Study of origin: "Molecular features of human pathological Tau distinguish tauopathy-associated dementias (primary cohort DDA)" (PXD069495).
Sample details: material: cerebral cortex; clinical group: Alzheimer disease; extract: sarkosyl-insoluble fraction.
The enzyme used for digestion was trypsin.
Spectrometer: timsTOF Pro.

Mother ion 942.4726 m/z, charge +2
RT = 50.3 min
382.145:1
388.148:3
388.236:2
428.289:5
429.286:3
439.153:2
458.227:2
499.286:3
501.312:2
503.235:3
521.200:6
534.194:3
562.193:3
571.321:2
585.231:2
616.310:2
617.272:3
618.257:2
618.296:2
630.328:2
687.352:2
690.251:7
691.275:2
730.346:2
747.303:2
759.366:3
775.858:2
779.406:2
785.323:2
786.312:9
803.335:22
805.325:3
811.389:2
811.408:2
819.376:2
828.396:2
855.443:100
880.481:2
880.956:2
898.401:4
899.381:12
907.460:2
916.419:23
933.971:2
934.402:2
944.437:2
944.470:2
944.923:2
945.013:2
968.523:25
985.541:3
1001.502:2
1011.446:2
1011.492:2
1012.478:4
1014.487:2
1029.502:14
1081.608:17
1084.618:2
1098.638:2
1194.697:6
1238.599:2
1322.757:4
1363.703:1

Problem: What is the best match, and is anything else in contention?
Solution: {"DANSC[Propionamide]QIIIPQNQVNR": "99%"}

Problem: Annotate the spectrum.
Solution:
855.443	y7
968.523	y8
916.419	b8
803.335	b7
1081.608	y9
1029.502	b9
786.312	b7-NH3
690.251	b6
1194.697	y10
1322.757	y11
1012.478	b9-NH3
898.401	b8-H2O
388.148	b4
562.193	b5
534.194	a5
1001.502	a9
1011.492	b9-H2O
630.328	y5
785.323	b7-H2O

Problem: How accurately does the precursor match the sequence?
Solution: Since the calculated m/z is 942.4732, the error works out to -0.7 ppm.

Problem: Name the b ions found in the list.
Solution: b4, b5, b6, b7, b8 and b9.